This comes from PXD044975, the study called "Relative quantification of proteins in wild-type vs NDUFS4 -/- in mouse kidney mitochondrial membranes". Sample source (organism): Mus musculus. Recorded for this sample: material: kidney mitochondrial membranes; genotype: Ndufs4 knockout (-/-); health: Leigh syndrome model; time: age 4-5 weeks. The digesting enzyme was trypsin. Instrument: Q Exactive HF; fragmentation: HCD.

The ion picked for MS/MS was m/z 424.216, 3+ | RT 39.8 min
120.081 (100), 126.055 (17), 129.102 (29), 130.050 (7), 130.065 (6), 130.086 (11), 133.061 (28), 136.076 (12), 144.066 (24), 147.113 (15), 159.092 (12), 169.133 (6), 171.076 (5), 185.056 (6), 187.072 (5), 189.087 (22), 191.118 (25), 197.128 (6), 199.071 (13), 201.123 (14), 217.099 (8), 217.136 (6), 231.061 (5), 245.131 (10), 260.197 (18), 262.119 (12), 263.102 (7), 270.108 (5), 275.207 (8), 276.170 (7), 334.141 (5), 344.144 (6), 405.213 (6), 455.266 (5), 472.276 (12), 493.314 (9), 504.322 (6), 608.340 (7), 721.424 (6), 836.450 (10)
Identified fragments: y1+ = 147.113 | y2+ = 275.207 | y4+ = 493.314 | y5+ = 608.340 | y6+ = 721.424 | y7+ = 836.450 | y1-H2O+ = 129.102 | y1-NH3+ = 130.086 | b2-H2O+ = 199.071 | b3-H2O+ = 270.108 | a2+ = 189.087 | internal AFD = 334.141 | internal DLD = 344.144 | Imm-F = 120.081
Leading candidate: DTAFDLDAFKK [0.99]
Modifications: none
Calculated mass: 1269.6241 Da
Share of listed intensity explained: 47%
Cleavages seen: 6 of 10